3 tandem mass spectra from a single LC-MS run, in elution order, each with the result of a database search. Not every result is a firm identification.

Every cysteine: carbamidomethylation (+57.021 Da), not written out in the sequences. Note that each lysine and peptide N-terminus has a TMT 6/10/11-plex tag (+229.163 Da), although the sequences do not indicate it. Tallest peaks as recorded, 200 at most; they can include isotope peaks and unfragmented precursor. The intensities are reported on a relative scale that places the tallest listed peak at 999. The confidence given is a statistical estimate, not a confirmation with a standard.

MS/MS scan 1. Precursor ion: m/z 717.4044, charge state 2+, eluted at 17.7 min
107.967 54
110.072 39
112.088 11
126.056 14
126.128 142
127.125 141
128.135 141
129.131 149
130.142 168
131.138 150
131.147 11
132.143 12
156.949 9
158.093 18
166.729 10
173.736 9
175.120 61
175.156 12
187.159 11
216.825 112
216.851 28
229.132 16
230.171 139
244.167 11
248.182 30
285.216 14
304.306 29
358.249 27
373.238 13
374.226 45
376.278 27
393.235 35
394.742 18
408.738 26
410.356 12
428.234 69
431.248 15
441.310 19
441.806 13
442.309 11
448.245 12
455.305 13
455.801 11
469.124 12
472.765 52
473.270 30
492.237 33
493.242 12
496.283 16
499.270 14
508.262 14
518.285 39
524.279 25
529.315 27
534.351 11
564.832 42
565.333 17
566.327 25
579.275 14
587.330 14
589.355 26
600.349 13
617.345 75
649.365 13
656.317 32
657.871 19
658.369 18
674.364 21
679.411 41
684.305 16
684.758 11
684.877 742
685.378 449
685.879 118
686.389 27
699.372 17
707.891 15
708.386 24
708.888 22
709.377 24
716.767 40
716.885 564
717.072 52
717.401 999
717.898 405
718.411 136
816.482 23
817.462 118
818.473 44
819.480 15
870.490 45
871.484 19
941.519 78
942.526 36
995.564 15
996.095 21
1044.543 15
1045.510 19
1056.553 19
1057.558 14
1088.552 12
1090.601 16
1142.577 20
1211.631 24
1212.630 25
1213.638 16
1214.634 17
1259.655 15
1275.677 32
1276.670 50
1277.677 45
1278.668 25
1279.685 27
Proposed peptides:
  NSSVPGESAK | tentative, 60%
  something unlisted | tentative, 40%
Precursor neutral mass: 1432.794 Da
Annotation: 376.278 [y1]; 534.351 [y3]; 817.462 [y6]; 1090.601 [y9]; 431.248 [b2]; 518.285 [b3]; 617.345 [b4]; 589.355 [a4]; 708.386 [prec-H2O(2+)]; 230.171 [tag ion]; 126.128 [reporter]; 127.125 [reporter]; 128.135 [reporter]; 129.131 [reporter]; 130.142 [reporter]; 131.138 [reporter]; 131.147 [reporter]; 132.143 [reporter+i]; 708.888 [prec-H2O(2+)+i]

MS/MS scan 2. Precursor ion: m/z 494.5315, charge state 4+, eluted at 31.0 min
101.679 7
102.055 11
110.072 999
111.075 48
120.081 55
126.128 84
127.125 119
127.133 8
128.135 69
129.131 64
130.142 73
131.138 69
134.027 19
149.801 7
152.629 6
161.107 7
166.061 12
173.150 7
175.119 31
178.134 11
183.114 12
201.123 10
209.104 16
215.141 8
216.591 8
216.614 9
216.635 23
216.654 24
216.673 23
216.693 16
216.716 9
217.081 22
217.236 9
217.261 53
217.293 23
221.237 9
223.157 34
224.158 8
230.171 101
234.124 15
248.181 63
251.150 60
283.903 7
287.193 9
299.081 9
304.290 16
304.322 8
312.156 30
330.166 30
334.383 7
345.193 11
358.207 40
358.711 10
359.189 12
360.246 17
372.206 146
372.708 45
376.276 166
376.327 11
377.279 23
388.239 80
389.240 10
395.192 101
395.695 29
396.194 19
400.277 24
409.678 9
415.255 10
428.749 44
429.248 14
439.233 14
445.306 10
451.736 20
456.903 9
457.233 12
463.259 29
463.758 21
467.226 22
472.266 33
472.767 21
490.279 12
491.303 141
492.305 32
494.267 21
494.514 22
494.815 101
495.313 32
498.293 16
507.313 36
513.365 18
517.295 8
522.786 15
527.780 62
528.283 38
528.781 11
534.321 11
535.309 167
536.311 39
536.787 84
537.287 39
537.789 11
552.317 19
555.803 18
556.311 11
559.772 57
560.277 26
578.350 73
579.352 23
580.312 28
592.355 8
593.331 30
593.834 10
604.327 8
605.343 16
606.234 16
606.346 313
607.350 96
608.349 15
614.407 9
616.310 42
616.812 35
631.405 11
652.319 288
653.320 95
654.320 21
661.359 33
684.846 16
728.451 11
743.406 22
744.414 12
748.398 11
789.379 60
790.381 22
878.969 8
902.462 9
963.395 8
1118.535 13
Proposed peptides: no confident match
Precursor neutral mass: 1974.097 Da

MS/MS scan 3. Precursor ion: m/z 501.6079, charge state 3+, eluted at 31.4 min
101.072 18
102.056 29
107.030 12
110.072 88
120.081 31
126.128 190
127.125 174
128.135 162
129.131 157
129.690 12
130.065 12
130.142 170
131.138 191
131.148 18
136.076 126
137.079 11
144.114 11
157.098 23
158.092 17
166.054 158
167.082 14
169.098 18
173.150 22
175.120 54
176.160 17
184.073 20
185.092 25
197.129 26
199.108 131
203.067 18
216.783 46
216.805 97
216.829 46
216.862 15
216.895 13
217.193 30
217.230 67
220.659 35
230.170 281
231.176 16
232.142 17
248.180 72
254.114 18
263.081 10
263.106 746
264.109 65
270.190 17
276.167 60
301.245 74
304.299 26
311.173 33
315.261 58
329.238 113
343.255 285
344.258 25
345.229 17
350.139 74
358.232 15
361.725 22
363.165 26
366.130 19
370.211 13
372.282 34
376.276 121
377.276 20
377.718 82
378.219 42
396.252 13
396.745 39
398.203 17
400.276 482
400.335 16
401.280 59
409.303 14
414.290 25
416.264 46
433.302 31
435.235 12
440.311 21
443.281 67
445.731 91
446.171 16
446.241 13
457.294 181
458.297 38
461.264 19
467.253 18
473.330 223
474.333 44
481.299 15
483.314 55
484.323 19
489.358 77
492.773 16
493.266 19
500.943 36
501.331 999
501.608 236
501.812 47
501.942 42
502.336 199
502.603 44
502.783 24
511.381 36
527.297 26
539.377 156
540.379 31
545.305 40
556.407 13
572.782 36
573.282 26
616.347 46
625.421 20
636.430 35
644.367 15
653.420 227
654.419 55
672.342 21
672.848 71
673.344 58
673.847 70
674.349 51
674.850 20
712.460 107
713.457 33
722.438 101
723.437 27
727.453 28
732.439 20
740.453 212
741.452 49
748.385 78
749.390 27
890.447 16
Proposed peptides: unidentified
Precursor neutral mass: 1501.802 Da

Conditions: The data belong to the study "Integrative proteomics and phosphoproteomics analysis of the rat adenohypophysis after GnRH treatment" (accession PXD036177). The sample material stems from Rattus norvegicus. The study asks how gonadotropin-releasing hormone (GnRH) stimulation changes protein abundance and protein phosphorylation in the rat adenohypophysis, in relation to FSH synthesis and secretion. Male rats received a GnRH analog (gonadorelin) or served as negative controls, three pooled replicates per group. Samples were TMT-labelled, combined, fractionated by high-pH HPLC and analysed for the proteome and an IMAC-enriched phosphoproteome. Experimental condition: material: adenohypophysis; multiplexed conditions: negative control and GnRH (gonadorelin) treated. Protein digestion was performed with trypsin. MS instrument: Q Exactive HF | fragmentation: HCD.